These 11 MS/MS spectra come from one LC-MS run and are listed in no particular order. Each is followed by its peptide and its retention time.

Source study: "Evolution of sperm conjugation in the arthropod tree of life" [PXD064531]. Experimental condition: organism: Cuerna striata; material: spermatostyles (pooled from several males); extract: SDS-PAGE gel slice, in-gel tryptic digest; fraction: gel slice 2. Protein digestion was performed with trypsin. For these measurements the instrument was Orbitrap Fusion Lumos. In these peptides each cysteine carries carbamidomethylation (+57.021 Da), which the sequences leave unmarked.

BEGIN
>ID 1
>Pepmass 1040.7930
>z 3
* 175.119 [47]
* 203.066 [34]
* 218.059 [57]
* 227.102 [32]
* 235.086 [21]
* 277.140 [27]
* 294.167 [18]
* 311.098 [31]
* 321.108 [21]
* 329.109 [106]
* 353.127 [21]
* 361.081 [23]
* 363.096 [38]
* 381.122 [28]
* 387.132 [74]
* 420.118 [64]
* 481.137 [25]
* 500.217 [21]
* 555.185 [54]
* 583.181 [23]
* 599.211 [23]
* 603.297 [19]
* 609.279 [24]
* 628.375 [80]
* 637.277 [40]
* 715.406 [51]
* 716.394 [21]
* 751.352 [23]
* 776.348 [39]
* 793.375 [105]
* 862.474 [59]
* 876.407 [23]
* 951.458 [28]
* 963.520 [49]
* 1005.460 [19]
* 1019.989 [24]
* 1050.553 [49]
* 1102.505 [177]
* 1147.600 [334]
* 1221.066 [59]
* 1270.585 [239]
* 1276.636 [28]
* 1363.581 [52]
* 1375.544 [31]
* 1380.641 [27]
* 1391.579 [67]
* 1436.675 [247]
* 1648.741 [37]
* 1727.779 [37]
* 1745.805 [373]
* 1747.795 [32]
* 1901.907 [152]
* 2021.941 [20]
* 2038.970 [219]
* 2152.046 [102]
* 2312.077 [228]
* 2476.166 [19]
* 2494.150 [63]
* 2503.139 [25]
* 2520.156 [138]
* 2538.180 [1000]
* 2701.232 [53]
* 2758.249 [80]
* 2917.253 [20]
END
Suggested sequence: SDCGYPECIHRPPDCEPSTFSPVTGVR
Probability correct: 99%
Ions assigned:
175.12  y1
203.07  b2
218.06  internal CG
227.10  internal PE
294.17  internal HR
363.10  b3
381.12  internal CGY
387.13  internal PEC
420.12  b4
500.22  internal PECI
555.19  a5
583.18  b5
599.21  internal PPDCE
628.38  y6
637.28  internal PECIH
715.41  y7
776.35  y14++
793.38  internal PECIHR
862.47  y8
951.46  y17++
963.52  y9
1019.99  y18++
1050.55  y10
1147.60  y11
1221.07  y21++
1276.64  y12
1375.54  b11
1436.68  y13
1648.74  y15
1745.81  y16
1901.91  y17
2021.94  y18-NH3
2038.97  y18
2152.05  y19
2312.08  y20
2520.16  y22-H2O
2538.18  y22
2701.23  y23
2758.25  y24
tR = 68.0 min

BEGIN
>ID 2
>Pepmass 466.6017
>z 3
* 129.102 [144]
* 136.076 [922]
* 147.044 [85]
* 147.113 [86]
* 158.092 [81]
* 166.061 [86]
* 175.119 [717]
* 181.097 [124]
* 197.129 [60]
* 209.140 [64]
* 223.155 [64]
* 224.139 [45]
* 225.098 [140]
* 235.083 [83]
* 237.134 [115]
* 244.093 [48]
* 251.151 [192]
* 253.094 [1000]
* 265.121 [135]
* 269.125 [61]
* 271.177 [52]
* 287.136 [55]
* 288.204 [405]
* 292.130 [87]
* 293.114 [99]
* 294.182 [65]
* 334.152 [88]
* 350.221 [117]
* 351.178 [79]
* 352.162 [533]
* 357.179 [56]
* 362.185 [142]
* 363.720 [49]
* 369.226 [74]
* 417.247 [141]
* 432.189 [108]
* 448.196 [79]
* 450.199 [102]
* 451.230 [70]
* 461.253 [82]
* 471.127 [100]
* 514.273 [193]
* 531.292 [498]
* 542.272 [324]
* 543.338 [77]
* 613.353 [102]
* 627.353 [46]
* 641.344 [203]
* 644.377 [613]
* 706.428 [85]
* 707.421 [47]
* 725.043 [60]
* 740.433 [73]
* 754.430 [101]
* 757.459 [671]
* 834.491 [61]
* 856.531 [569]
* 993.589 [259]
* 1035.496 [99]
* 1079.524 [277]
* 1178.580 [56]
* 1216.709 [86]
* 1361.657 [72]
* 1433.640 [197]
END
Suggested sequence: YQLHVLLNELR
Probability correct: 99%
Ions assigned:
136.08  Imm-Y
158.09  y1-NH3
175.12  y1
209.14  internal HV-CO
223.16  internal LH-CO
237.13  internal HV
244.09  internal NE
251.15  internal LH
271.18  y2-NH3
288.20  y2
292.13  b2
350.22  internal LHV
357.18  internal LNE
417.25  y3
531.29  y4
542.27  b4
613.35  a5
627.35  y5-NH3
641.34  b5
644.38  y5
740.43  y6-NH3
754.43  b6
757.46  y6
856.53  y7
993.59  y8
1216.71  y10-H2O
tR = 81.5 min

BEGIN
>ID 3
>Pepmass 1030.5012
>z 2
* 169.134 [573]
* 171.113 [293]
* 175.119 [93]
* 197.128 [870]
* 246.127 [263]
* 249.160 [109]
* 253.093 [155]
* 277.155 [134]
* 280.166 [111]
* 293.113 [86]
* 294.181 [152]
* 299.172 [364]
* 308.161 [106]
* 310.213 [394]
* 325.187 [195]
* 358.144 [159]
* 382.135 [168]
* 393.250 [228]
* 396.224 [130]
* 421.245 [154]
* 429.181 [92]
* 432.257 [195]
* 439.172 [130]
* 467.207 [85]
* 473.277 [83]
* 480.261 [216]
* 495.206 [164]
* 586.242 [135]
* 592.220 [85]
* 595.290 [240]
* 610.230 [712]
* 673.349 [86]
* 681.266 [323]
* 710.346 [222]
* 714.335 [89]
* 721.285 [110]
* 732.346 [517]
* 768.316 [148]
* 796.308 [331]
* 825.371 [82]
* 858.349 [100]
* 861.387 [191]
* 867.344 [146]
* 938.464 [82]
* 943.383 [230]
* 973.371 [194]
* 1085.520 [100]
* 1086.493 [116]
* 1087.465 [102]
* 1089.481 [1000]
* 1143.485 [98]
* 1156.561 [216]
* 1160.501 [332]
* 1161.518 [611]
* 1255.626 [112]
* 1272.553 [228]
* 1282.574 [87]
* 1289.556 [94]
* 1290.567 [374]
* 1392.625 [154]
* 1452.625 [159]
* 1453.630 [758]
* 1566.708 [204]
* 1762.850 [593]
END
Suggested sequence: GIQPVIYEAPMEHDWFK
Probability correct: 99%
Ions assigned:
171.11  b2
277.16  y2-NH3
294.18  y2
299.17  b3
310.21  internal PVI
325.19  internal QPV
358.14  internal PME
382.14  internal EHD
396.22  b4
429.18  internal EAPM
439.17  internal HDW
473.28  internal PVIY
480.26  y3
586.24  internal HDWF
595.29  y4
610.23  internal PMEHD
714.34  y5-H2O
732.35  y5
796.31  internal PMEHDW
861.39  y6
1089.48  y8
1143.49  y9-NH3
1289.56  y10
1452.63  y11
tR = 92.0 min

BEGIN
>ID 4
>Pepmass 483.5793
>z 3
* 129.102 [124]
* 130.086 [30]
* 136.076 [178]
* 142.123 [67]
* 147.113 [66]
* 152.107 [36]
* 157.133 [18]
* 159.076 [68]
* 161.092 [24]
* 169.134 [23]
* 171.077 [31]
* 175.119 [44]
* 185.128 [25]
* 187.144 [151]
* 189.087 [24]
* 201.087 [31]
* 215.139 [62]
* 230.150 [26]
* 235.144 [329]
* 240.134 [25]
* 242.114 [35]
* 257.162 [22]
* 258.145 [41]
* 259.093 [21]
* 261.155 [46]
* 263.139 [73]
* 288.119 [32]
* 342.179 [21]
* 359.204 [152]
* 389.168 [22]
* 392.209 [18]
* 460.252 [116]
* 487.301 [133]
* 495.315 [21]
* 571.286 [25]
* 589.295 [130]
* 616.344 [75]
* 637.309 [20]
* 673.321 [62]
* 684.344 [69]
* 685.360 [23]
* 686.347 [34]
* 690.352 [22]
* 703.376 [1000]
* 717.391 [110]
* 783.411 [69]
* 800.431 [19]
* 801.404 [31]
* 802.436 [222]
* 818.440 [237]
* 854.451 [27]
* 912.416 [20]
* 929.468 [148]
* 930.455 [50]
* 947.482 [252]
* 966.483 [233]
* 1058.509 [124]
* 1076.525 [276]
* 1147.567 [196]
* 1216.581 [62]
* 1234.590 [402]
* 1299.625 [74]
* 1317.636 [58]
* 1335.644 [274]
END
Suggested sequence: LTSAEETKEGQQK
Probability correct: 99%
Ions assigned:
129.10  y1-H2O
130.09  y1-NH3
147.11  y1
159.08  internal SA
161.09  internal TS-CO
171.08  internal TS-H2O
187.14  a2
189.09  internal TS
201.09  internal AE
215.14  b2
230.15  internal TK
257.16  y2-H2O
258.15  y2-NH3
259.09  internal EE
288.12  internal SAE
389.17  internal TSAE
460.25  y4
571.29  y5-H2O
589.30  y5
717.39  y6
800.43  y7-H2O
818.44  y7
929.47  y8-H2O
930.46  y8-NH3
947.48  y8
1058.51  y9-H2O
1076.53  y9
1147.57  y10
1216.58  y11-H2O
1234.59  y11
1317.64  y12-H2O
1335.64  y12
Apparently also in the isolation window: YVSEKPSR, 2+, precursor 483.26. Ions: y1 175.12, b2 263.14, y3 359.20, y4 487.30, y5 616.34, y6 703.38
tR = 20.8 min

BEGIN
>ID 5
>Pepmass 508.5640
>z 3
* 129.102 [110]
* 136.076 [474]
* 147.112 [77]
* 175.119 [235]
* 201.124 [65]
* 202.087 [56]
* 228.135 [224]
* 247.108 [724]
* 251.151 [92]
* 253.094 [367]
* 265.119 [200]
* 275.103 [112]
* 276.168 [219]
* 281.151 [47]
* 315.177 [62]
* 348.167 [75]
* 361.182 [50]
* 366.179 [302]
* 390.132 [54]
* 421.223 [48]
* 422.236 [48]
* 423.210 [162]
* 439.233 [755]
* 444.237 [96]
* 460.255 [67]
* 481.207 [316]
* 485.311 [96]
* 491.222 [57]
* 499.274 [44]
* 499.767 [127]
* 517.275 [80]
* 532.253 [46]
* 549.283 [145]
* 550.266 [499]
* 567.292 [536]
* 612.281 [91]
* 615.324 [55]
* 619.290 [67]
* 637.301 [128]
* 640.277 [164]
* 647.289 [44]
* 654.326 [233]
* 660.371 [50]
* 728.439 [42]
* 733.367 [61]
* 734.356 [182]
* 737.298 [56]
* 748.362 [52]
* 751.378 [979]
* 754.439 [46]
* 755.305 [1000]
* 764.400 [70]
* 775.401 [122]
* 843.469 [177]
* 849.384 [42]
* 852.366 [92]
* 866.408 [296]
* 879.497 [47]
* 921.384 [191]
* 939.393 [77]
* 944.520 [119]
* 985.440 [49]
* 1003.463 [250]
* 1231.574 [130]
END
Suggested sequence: EYDLHDPSQYTR
Probability correct: 99%
Ions assigned:
136.08  Imm-Y
175.12  y1
251.15  internal LH
253.09  internal HD
265.12  a2
275.10  b2-H2O
276.17  y2
366.18  internal DLH
390.13  b3-H2O
421.22  y3-H2O
439.23  y3
481.21  internal DLHD
549.28  y4-H2O
550.27  y4-NH3
567.29  y4
637.30  y5-NH3
640.28  b5-H2O
654.33  y5
733.37  y6-H2O
734.36  y6-NH3
751.38  y6
755.31  b6-H2O
849.38  y7-NH3
852.37  b7-H2O
866.41  y7
939.39  b8-H2O
1003.46  y8
1231.57  y10
tR = 52.9 min

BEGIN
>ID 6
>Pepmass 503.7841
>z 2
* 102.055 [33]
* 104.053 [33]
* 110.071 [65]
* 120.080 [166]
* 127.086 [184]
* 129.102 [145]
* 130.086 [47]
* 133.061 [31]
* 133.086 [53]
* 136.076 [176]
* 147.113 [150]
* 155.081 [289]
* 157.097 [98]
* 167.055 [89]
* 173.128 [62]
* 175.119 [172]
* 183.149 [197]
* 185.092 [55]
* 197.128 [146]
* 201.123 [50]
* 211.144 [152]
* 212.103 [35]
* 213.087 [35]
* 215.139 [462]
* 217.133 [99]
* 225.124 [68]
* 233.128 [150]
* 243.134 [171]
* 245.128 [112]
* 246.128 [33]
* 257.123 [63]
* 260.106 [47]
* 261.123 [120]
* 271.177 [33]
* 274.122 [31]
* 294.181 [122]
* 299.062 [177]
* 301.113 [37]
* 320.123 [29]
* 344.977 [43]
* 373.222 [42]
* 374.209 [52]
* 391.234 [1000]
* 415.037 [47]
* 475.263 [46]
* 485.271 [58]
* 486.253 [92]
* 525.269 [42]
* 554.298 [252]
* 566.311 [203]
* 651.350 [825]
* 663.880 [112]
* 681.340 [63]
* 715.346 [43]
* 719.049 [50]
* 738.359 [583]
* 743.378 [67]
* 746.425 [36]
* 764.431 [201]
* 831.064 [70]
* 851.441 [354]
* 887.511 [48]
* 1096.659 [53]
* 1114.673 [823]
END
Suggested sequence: EILPYPFK
Probability correct: 99%
Ions assigned:
102.06  a1
120.08  Imm-F
129.10  y1-H2O
130.09  y1-NH3
136.08  Imm-Y
147.11  y1
215.14  a2
225.12  b2-H2O
243.13  b2
294.18  y2
373.22  y3-H2O
374.21  y3-NH3
391.23  y3
554.30  y4
651.35  y5
764.43  y6
tR = 82.8 min

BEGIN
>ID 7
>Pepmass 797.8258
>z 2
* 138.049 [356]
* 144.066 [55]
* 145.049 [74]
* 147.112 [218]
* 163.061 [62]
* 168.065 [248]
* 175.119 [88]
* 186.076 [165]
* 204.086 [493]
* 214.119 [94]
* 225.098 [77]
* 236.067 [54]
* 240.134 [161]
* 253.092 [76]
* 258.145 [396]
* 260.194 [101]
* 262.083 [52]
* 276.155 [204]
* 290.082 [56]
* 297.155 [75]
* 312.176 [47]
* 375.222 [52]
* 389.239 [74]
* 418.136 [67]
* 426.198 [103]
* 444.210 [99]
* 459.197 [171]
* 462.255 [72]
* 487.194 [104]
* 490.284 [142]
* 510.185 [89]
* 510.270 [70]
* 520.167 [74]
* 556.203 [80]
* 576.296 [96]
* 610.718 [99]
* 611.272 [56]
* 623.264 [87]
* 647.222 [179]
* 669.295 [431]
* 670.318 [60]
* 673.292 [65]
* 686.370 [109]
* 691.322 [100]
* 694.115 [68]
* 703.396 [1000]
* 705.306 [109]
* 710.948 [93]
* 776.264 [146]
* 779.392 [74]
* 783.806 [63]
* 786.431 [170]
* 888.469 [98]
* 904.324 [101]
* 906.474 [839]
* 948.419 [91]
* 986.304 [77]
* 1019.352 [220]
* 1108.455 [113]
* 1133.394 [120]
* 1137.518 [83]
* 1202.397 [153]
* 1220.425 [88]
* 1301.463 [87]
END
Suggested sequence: FSDHCEQDNSVEK
Probability correct: 99%
Ions assigned:
147.11  y1
258.15  y2-H2O
276.16  y2
375.22  y3
418.14  internal CEQ
459.20  a4
462.26  y4
487.19  b4
510.19  b8++
576.30  y5
610.72  b10++
623.26  y10++
647.22  b5
691.32  y6
776.26  b6
904.32  b7
948.42  y8
1019.35  b8
1108.46  y9
1133.39  b9
1220.43  b10
tR = 28.9 min

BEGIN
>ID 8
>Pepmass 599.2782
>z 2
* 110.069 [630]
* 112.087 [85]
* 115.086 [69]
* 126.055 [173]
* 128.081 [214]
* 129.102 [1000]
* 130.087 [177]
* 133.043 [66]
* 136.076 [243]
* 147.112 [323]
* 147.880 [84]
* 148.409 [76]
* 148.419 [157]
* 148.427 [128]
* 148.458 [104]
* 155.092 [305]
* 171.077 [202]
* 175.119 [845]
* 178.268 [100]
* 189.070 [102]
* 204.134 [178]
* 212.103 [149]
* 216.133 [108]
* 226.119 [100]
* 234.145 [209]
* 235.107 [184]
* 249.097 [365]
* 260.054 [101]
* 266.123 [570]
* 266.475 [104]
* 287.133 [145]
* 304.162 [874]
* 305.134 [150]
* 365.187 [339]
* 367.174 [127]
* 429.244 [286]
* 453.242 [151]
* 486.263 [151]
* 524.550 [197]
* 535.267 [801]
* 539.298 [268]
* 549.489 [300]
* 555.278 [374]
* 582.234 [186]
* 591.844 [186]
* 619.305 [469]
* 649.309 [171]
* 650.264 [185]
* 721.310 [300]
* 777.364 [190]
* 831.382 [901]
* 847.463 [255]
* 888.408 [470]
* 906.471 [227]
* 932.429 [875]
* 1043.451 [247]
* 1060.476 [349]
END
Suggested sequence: HQTPDTVDER
Probability correct: 99%
Ions assigned:
110.07  Imm-H
112.09  Imm-R-NH3
175.12  y1
249.10  b2-NH3
266.12  b2
287.13  y2-NH3
304.16  y2
367.17  b3
619.31  y5
831.38  y7
932.43  y8
1043.45  y9-NH3
1060.48  y9
tR = 24.0 min

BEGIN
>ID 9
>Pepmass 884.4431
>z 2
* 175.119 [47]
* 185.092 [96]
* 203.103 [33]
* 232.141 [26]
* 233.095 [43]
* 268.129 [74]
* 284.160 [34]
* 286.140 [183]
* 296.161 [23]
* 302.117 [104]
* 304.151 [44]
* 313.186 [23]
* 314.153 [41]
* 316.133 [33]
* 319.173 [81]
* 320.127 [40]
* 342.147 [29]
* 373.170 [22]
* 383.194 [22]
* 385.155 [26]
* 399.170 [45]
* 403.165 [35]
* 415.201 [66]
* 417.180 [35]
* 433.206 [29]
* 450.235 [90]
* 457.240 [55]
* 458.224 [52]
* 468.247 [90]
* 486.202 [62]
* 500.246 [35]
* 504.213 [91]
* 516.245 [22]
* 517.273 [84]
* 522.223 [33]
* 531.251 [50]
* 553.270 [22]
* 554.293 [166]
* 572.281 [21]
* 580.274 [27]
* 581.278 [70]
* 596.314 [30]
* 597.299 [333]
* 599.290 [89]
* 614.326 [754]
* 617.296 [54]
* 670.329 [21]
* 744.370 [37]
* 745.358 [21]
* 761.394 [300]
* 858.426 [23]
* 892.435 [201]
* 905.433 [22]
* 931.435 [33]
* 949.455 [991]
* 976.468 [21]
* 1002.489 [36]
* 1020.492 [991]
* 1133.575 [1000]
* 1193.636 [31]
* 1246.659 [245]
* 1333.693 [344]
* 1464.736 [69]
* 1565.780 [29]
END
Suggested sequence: TTTMSIIAGMFPPTSGR
Probability correct: 99%
Ions assigned:
175.12  y1
185.09  b2-H2O
203.10  b2
232.14  y2
233.10  internal TM
286.14  b3-H2O
296.16  internal PPT
302.12  internal TMS-H2O
304.15  b3
319.17  y3
320.13  internal TMS
383.19  internal PPTS
417.18  b4-H2O
500.25  y5-NH3
504.21  b5-H2O
517.27  y5
522.22  b5
596.31  y6-H2O
597.30  y6-NH3
614.33  y6
617.30  b6-H2O
744.37  y7-NH3
761.39  y7
892.44  y8
949.46  y9
1002.49  y10-H2O
1020.49  y10
1133.58  y11
1246.66  y12
1333.69  y13
1464.74  y14
1565.78  y15
tR = 101.1 min

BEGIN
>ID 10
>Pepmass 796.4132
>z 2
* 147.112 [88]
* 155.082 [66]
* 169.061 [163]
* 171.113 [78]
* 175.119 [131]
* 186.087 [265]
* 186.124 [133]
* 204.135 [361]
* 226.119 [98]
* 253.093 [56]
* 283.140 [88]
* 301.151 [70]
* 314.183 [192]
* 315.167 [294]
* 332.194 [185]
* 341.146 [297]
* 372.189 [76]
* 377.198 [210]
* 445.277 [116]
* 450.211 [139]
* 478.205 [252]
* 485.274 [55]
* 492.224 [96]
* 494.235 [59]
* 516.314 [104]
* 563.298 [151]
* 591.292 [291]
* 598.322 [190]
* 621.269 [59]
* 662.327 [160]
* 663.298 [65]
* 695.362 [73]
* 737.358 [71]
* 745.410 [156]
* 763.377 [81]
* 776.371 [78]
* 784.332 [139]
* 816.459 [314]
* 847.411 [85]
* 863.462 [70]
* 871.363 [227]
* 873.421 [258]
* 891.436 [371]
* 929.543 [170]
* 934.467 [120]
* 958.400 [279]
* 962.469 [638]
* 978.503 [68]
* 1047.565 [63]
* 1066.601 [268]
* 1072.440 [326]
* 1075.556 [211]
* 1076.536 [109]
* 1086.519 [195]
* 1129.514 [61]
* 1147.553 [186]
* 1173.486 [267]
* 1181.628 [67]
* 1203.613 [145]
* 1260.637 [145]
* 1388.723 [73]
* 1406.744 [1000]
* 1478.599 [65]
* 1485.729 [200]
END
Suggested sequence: GQPGADHLATQALQGK
Probability correct: 99%
Ions assigned:
147.11  y1
169.06  b2-NH3
186.09  b2
186.12  y2-H2O
204.14  y2
226.12  internal PGA
283.14  b3
301.15  internal ATQ
314.18  y3-H2O
315.17  y3-NH3
332.19  y3
341.15  internal PGAD
372.19  internal ATQA
445.28  y4
478.21  internal PGADH
516.31  y5
591.29  internal PGADHL
695.36  y14-NH3++
776.37  b8
816.46  y8
847.41  b9
929.54  y9
1066.60  y10
1147.55  b12
1181.63  y11
1260.64  b13
1388.72  y14-H2O
1406.74  y14
tR = 48.8 min

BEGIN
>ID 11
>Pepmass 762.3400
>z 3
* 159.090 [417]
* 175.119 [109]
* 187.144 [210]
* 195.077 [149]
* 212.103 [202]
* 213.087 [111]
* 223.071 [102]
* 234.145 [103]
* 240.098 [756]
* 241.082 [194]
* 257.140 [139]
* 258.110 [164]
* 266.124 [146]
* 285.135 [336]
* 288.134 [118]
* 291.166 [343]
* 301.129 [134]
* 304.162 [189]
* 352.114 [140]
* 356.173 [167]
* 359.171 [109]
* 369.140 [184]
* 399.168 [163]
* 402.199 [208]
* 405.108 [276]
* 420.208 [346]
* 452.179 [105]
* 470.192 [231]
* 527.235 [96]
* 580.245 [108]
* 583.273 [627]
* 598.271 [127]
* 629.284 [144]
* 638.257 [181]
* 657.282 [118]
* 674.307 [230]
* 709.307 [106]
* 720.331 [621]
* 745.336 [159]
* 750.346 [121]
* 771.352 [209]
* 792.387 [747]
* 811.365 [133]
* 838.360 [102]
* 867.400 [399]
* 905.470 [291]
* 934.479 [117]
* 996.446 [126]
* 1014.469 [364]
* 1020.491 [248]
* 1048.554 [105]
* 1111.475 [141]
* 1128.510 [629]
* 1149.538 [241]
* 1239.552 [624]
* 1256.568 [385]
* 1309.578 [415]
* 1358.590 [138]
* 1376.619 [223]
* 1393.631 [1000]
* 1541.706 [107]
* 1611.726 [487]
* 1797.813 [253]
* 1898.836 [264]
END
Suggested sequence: EQETWAFHQNFFHYEGSK
Probability correct: 99%
Ions assigned:
159.09  Imm-W
234.15  y2
240.10  b2-H2O
241.08  b2-NH3
257.14  internal FH-CO
258.11  b2
266.12  internal HQ
285.14  internal FH
288.13  internal TW
291.17  y3
301.13  internal HY
356.17  internal AFH
359.17  internal TWA
369.14  b3-H2O
402.20  y4-H2O
420.21  y4
470.19  b4-H2O
527.24  internal FHQN
583.27  y5
720.33  y6
867.40  y7
1014.47  y8
1111.48  y9-NH3
1128.51  y9
1239.55  y10-NH3
1256.57  y10
1393.63  y11
1611.73  y13
1797.81  y14
tR = 77.4 min